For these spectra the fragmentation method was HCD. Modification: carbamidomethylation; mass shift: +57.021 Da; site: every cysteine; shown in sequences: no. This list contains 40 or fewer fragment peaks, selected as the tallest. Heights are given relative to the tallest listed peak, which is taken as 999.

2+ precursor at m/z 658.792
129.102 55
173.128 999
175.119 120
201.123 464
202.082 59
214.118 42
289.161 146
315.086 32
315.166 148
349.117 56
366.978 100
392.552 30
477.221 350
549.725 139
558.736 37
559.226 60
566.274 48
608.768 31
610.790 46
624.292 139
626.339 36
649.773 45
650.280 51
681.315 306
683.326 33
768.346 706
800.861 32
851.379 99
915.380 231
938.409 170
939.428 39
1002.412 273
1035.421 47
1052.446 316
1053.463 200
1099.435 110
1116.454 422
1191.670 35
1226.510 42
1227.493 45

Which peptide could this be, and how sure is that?
TVNSM[+15.9949]SGFGMNR
Chance of being right: 0.99

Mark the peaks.
173.13: a2
768.35: y7
201.12: b2
1116.45: y10
477.22: y4
681.32: y6
1002.41: y9
915.38: y8
938.41: y9-64
315.17: b3
289.16: y2
549.73: y10-18^2
624.29: y5
175.12: y1
1099.44: y10-17
851.38: y8-64
202.08: int NS
349.12: int NSM[+15.9949]
650.28: precursor-17^2
214.12: int VN
558.74: y10^2

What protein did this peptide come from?
CCR4-NOT transcription complex subunit 2 (CNOT2, Q9NZN8), residues 187 to 198.